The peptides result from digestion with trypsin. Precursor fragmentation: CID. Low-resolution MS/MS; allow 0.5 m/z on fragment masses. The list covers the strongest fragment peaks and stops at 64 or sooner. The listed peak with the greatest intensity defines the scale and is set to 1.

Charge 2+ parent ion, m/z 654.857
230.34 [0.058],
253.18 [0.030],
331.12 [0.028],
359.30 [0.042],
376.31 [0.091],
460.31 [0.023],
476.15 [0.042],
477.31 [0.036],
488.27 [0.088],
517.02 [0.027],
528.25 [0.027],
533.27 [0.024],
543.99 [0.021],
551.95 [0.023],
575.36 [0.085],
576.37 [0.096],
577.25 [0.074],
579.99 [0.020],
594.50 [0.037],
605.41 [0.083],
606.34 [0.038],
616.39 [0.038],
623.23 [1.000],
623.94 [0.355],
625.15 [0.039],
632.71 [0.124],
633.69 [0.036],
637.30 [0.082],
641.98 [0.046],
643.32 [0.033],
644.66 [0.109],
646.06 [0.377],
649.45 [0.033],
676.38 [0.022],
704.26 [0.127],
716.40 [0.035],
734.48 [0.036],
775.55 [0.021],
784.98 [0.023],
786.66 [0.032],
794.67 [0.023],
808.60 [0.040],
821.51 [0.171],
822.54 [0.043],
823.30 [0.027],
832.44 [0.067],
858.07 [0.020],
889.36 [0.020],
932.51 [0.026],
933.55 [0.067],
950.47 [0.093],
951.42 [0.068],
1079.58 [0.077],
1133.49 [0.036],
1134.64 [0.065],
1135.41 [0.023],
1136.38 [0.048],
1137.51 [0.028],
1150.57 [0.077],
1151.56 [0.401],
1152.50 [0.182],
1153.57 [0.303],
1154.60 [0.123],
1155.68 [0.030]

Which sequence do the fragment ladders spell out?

The precursor, m/z 654.857 with charge state 2+, has neutral mass 1307.699 Da.

y ions in order from the C-terminus, measured from water plus a proton (19.018):
y1 376.31: +357.29 = K(+229.16)
y2 477.31: +101.00 = T
y3 605.41: +128.10 = Q
y4 734.48: +129.07 = E
y5 821.51: +87.03 = S
y6 950.47: +128.96 = E
Taking the last y ion from MH+ leaves 358.24 = E with the terminal +229.16

b ladder from the N-terminus, baseline proton = 1.007:
b2 488.27: +487.26 = tentatively E + E, after taking off the terminal +229.16
b3 575.36: +87.09 = S
b4 704.26: +128.90 = E
b5 832.44: +128.18 = Q
How far from the last b ion to MH+ minus water? 458.26 = maybe K(+229.16) + T; order not shown

Calculated mass 1307.697 Da; matched peptide [+229.1629]-EESEQTK[+229.1629].

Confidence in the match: 99%
Peak labels:
- 646.06: precursor-H2O^2
- 821.51: y(5)
- 704.26: b(4)
- 950.47: y(6)
- 376.31: y(1)
- 488.27: b(2)
- 575.36: b(3)
- 605.41: y(3)
- 951.42: y(6) M+1
- 832.44: b(5)
- 822.54: y(5) M+1
- 606.34: y(3) M+1
- 477.31: y(2)
- 734.48: y(4)
- 716.40: y(4)-H2O
- 932.51: y(6)-H2O
- 676.38: a(4)